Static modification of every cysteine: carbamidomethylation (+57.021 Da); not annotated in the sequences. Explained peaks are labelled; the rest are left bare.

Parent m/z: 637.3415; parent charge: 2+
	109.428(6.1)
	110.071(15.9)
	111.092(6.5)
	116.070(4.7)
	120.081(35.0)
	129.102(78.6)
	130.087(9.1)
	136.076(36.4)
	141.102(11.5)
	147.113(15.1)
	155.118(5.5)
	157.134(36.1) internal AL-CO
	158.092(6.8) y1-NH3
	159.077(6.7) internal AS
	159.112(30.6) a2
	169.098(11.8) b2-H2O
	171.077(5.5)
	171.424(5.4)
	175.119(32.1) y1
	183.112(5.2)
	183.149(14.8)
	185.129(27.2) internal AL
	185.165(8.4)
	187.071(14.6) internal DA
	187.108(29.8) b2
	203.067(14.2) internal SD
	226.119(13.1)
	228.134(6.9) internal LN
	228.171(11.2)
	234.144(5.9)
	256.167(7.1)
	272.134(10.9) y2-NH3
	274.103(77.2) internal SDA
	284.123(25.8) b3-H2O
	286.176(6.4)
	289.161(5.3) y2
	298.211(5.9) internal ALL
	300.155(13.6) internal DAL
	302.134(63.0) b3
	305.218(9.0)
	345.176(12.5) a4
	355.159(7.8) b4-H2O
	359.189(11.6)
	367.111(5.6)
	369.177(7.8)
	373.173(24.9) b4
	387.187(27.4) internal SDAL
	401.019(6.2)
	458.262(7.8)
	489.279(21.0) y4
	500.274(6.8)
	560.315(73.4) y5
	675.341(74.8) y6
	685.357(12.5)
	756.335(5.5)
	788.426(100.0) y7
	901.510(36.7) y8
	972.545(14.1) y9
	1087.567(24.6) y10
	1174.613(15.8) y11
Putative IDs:
1. VSDALLDASLNR (confident)
Calculated monoisotopic mass: 1272.6674 Da; Precursor error: +0.8 ppm; Intensity explained: 69%; Bonds covered: 10 of 11; Protein: Alpha/beta hydrolase (H16_A1312, Q0KC19); Residues: 129-140; Organism: Cupriavidus necator

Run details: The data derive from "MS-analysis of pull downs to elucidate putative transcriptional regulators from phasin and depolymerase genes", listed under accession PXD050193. Organism of origin: Cupriavidus necator H16. The sample: strain: Re2058/pCB113 (derived from H16); material: promoter pull-down eluate from crude protein extract; medium: mineral salts medium with canola oil and urea; treatment: promoter DNA pull-down. Proteins were subjected to digestion with trypsin. Acquisition was done on Q Exactive HF. Note that fragments of known charge are reported as if singly charged.